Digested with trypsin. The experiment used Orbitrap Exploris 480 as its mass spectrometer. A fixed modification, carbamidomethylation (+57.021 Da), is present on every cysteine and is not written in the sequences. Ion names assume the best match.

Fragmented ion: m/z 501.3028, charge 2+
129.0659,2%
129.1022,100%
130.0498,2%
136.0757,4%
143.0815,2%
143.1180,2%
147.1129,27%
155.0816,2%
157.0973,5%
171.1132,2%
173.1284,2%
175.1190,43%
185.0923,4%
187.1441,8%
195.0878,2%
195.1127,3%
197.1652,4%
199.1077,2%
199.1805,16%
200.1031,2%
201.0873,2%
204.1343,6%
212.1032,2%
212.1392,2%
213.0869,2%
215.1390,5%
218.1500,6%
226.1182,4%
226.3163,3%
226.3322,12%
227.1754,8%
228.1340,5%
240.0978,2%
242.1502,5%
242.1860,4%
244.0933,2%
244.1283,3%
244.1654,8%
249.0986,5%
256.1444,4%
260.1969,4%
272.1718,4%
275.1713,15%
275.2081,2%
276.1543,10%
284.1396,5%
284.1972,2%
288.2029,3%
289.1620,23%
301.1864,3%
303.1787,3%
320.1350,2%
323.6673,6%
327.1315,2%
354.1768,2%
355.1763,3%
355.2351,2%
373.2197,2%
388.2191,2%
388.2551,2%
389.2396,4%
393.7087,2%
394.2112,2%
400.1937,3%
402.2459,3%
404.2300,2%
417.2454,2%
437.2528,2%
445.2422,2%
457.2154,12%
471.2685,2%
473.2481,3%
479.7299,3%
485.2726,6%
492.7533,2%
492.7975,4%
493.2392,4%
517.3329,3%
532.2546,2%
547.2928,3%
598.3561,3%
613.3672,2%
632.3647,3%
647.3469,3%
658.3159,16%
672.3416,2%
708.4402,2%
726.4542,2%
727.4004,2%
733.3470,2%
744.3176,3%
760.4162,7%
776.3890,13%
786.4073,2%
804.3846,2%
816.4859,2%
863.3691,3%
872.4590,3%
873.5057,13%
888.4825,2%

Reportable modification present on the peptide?
No modifications to list.

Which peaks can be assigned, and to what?
y1 147.11
y2 276.15
y3 389.24
y4 517.33
y5 632.36
y6 760.42
y7 873.51
y7++ 437.25
b2 242.19
b4 485.27
b5 613.37
b6 726.45
y1-H2O 129.10
b6-H2O 708.44
p-NH3++ 492.80

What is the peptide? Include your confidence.
KLQDKIEK - very high, 99%

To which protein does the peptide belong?
Protein kinase C and casein kinase substrate in neurons 2 protein (Pacsin2, Q9QY17), residues 189 to 196.

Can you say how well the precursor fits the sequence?
Referenced to the computed m/z of 501.3031, the error is -0.6 ppm.

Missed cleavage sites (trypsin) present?
2: after K1 and K5.